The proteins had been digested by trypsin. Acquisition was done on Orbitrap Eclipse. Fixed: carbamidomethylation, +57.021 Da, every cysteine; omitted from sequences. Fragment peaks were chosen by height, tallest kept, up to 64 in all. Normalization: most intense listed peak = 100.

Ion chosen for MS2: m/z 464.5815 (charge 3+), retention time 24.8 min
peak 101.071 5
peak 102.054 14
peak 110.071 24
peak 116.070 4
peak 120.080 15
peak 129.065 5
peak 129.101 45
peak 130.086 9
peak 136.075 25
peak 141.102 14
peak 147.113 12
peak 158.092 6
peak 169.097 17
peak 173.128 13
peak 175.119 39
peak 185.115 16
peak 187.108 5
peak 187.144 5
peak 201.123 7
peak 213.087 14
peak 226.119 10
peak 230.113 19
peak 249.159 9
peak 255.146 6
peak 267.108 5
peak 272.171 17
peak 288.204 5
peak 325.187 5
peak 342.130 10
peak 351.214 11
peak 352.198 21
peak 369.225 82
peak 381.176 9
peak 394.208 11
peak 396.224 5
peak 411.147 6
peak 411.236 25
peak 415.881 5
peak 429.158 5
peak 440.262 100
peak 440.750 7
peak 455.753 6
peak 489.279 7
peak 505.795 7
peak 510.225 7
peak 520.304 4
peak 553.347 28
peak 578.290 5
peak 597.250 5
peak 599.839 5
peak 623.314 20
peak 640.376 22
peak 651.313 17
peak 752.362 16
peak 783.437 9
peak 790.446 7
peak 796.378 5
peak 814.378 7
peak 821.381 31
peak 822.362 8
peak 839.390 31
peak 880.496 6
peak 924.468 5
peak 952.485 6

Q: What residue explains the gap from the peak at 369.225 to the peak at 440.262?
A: The difference is 71.037, which corresponds to alanine (A), residue mass 71.037.

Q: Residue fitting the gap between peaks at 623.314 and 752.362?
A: A difference of 129.048 is observed; it matches glutamate (E), residue mass 129.043.

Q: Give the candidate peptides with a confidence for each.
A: KNPAPDESLAPPR
Est. probability: 99%

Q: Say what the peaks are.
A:
| m/z | ion |
|---|---|
| 102.05 | Imm-E |
| 141.10 | PA-CO internal |
| 158.09 | y1-NH3 |
| 169.10 | PA internal |
| 173.13 | SL-CO internal |
| 175.12 | y1 |
| 185.12 | y3 2+ |
| 201.12 | SL internal |
| 213.09 | PD internal |
| 226.12 | b2-NH3 |
| 255.15 | y2-NH3 |
| 272.17 | y2 |
| 342.13 | PDE internal |
| 351.21 | y3-H2O |
| 352.20 | y3-NH3 |
| 369.23 | y3 |
| 381.18 | PAPD internal |
| 394.21 | b4-NH3 |
| 411.24 | b4 |
| 440.26 | y4 |
| 553.35 | y5 |
| 597.25 | PAPDES internal |
| 623.31 | b6 |
| 640.38 | y6 |
| 752.36 | b7 |
| 821.38 | b8-H2O |
| 822.36 | b8-NH3 |
| 839.39 | b8 |